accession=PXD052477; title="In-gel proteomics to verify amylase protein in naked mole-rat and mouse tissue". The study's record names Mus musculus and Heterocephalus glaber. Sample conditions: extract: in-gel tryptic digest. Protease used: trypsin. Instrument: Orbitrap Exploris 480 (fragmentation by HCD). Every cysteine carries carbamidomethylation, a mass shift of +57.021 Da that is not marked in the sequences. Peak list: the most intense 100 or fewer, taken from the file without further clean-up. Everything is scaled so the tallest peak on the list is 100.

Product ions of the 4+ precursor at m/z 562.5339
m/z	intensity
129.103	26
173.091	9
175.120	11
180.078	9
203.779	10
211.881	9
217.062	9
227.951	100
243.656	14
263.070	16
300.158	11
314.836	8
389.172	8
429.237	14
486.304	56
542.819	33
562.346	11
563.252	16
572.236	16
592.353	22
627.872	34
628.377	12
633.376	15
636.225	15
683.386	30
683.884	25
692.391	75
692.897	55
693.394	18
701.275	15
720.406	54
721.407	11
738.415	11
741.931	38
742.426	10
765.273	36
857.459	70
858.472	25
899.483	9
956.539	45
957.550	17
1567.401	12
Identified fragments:
int TA 173.091
y1 175.120
y4^2+ 243.656
b2 263.070
int VEA 300.158
y7^2+ 429.237
y4 486.304
y9^2+ 542.819
b6-CH4SO 572.236
y10^2+ 592.353
y11^2+ 627.872
y11^2+ isotope 628.377
y5 633.376
y12-H2O^2+ 683.386
y12-H2O^2+ isotope 683.884
y12^2+ 692.391
y12^2+ isotope 692.897
y12^2+ 2nd isotope 693.394
b7-CH4SO 701.275
y6 720.406
y6 isotope 721.407
y13^2+ 741.931
b7 765.273
y7 857.459
y8 956.539
y8 isotope 957.550
Putative peptide: M(+15.99)DSTANEVEAVKVHSFPTLR 99%
Molecular formula: C96H155N27O33S | Monoisotopic mass: 2246.1001 Da | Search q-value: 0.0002 | Source protein: Protein disulfide-isomerase (P4HB, G5BJ77) | Location: 427-446 | Organism: Heterocephalus glaber | Measured neutral mass: 2246.106 Da